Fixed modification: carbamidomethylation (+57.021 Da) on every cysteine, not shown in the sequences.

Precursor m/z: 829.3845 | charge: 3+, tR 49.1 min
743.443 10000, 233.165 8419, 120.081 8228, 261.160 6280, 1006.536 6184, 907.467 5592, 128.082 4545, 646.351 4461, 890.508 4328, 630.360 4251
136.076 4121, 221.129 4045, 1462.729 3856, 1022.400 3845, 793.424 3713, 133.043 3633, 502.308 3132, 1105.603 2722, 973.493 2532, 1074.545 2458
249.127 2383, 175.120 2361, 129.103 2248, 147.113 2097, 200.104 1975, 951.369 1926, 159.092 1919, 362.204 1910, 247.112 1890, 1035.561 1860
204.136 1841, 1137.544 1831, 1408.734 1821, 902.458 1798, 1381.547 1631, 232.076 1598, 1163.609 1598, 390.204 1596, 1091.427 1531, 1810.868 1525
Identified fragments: 120.081 (imm. F); 129.103 (y1-H2O); 133.043 (imm. C(cam)); 136.076 (imm. Y); 147.113 (y1); 159.092 (imm. W); 362.204 (y3); 646.351 (y6); 793.424 (y7); 907.467 (y8); 951.369 (b7); 1006.536 (y9); 1022.400 (b8); 1105.603 (y10)
Suggested sequence: WYHDEGYACAQVVNFGNLNTK, 90%
Mods: only the fixed ones; Formula: C111H156N30O34S; Calculated monoisotopic mass: 2485.1121 Da; Precursor mass error: +7.9 ppm; Explained intensity: 39%; Bond coverage: 9 of 20; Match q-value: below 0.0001; Order not fixed by the main ion series: W1-Y7, C9-Q11, G16-L18, N19-T20

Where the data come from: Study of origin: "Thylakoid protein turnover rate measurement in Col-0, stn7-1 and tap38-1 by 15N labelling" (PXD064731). The origin of the sample is Arabidopsis thaliana. The sample: strain: Col-0; genotype: wild type; treatment: 15N metabolic labelling. Digestion: trypsin. Spectra were acquired by HCD fragmentation; the instrument was Orbitrap Exploris 240.